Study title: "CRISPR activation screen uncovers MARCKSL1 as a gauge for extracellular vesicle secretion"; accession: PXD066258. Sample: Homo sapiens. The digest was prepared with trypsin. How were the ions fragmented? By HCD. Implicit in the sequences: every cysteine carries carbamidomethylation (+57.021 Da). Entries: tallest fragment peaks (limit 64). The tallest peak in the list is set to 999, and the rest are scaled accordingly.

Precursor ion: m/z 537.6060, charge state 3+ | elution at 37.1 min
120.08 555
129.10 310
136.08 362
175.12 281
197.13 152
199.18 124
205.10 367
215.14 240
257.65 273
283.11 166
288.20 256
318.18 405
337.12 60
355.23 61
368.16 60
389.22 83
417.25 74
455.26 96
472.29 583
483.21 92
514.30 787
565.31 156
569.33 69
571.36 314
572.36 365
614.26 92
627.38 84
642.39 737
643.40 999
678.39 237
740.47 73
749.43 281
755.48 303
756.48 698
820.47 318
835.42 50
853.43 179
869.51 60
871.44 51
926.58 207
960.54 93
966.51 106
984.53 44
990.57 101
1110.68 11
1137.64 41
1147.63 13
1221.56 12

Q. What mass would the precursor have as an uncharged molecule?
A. 1609.796 Da, which is the difference m/z − 1.00728 multiplied by 3.

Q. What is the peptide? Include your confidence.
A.
1) M[+15.9949]YYFGIAALDRFK [0.99]

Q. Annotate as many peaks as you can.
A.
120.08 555 Imm-F
129.10 310 y1-H2O
136.08 362 Imm-Y
175.12 281 none
197.13 152 none
199.18 124 none
205.10 367 none
215.14 240 none
257.65 273 none
283.11 166 a2
288.20 256 none
318.18 405 internal-FGI
337.12 60 none
355.23 61 none
368.16 60 internal-YFG
389.22 83 internal-FGIA
417.25 74 none
455.26 96 none
472.29 583 none
483.21 92 none
514.30 787 none
565.31 156 y4
569.33 69 y10^2
571.36 314 none
572.36 365 none
614.26 92 b5-CH4SO
627.38 84 none
642.39 737 none
643.40 999 none
678.39 237 y5
740.47 73 none
749.43 281 y6
755.48 303 none
756.48 698 none
820.47 318 y7
835.42 50 none
853.43 179 none
869.51 60 none
871.44 51 none
926.58 207 none
960.54 93 none
966.51 106 none
984.53 44 none
990.57 101 y9
1110.68 11 none
1137.64 41 y10
1147.63 13 none
1221.56 12 none

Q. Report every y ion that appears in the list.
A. y4, y5, y6, y7, y9 and y10.